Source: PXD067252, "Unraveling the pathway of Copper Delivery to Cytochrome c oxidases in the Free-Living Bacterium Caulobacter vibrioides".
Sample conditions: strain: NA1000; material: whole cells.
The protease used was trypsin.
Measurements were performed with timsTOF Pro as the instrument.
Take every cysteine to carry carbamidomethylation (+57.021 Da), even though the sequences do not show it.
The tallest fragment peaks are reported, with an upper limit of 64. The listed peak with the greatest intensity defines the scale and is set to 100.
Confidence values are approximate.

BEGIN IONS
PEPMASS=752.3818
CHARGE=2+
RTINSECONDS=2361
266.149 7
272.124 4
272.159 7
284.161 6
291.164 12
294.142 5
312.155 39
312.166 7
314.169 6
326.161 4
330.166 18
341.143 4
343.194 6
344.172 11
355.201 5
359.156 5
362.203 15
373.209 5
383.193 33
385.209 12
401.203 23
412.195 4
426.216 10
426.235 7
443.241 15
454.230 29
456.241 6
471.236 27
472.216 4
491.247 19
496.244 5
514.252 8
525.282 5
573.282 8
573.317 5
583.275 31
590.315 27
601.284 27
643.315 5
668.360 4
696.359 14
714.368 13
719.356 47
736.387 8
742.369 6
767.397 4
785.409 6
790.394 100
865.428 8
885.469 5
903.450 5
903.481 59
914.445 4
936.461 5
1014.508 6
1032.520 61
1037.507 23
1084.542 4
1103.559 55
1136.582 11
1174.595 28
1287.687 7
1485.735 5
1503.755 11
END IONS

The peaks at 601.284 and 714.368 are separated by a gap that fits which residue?
They sit 113.084 apart, and that matches leucine or isoleucine (L/I) (residue mass 113.084).

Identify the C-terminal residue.
K, lysine.

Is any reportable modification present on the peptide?
Nope.

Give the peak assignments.
291.16 = y3 +SGK; 362.20 = y4 +A; 491.25 = y5 +E; 590.32 = y6 +V; 719.36 = y7 +E; 790.39 = y8 +A; 903.48 = y9 +I; 1032.52 = y10 +E; 1103.56 = y11 +A; 1174.60 = y12 +A; 1287.69 = y13 +L; 330.17 = b3 +ESL; 401.20 = b4 +A; 601.28 = b6 +AE; 714.37 = b7 +I; 785.41 = b8 +A; 914.45 = b9 +E; 573.28 = y6-NH3; 885.47 = y9-H2O; 443.24 = y9-H2O++; 1014.51 = y10-H2O; 312.16 = b3-H2O; 383.19 = b4-H2O; 454.23 = b5-H2O; 583.28 = b6-H2O; 696.36 = b7-H2O; 767.40 = b8-H2O; 373.21 = a4; 1503.76 = precursor; 272.12 = internal AAE; 272.16 = internal SLA; 314.17 = internal AEI; 385.21 = internal LAAE

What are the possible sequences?
ESLAAEIAEVEASGK (near certain, 99%)

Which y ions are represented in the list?
y3, y4, y5, y6, y7, y8, y9, y10, y11, y12 and y13.

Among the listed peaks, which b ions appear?
b3, b4, b6, b7, b8 and b9.

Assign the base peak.
The signal at m/z 790.394 corresponds to y8, namely the last 8 residues (AEVEASGK), charge 1+.